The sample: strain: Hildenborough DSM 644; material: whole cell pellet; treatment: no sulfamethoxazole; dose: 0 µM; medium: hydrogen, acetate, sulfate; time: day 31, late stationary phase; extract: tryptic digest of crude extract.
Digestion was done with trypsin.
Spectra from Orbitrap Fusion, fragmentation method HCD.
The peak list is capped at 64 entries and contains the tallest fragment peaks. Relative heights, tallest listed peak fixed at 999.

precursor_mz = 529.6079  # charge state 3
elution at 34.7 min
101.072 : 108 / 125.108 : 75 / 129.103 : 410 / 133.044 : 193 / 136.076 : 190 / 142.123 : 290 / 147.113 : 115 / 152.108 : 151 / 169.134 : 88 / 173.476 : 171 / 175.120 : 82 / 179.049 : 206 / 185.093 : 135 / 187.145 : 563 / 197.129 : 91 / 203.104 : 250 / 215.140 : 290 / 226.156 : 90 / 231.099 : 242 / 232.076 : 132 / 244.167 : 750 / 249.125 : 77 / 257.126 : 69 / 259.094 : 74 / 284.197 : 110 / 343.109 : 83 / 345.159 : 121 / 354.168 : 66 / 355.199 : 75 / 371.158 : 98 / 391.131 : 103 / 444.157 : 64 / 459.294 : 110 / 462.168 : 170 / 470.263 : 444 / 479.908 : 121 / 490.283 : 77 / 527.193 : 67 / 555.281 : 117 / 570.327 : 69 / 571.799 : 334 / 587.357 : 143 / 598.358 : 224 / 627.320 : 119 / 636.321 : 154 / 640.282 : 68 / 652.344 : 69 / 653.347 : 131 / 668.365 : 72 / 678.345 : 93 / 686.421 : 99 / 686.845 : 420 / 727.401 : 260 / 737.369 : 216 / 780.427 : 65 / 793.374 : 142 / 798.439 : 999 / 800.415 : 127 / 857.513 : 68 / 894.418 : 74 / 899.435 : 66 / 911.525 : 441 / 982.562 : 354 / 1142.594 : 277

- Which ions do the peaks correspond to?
  147.113 [y(1) +K] | 244.167 [y(2) +P] | 470.263 [y(4) +PE] | 598.358 [y(5) +K] | 727.401 [y(6) +E] | 798.439 [y(7) +A] | 911.525 [y(8) +I] | 982.562 [y(9) +A] | 1142.594 [y(10) +C[Carbamidomethyl]] | 571.799 [y(10) 2+] | 636.321 [y(11) 2+ +E] | 686.845 [y(12) 2+ +T] | 737.369 [y(13) 2+ +T] | 215.140 [b(2) +LT] | 129.103 [y(1)-H2O] | 226.156 [y(2)-H2O] | 355.199 [y(3)-H2O] | 780.427 [y(7)-H2O] | 627.320 [y(11)-H2O 2+] | 197.129 [b(2)-H2O] | 187.145 [a(2)] | 185.093 [internal TT-H2O] | 203.104 [internal TT] | 231.099 [internal TE] | 232.076 [internal C[Carbamidomethyl]A] | 345.159 [internal C[Carbamidomethyl]AI] | 391.131 [internal TEC[Carbamidomethyl]] | 462.168 [internal TEC[Carbamidomethyl]A] | 133.044 [immonium C(cam)]

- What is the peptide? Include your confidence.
  LTTEC[Carbamidomethyl]AIAEKPEPK [99%]

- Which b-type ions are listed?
  b2.

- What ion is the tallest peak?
  Ion: y(7). m/z: 798.439. Corresponds to the last 7 residues (AEKPEPK), charge 1+.

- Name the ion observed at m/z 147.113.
  The ion observed at m/z 147.113 is y(1). It represents the last residue (K), charge 1+.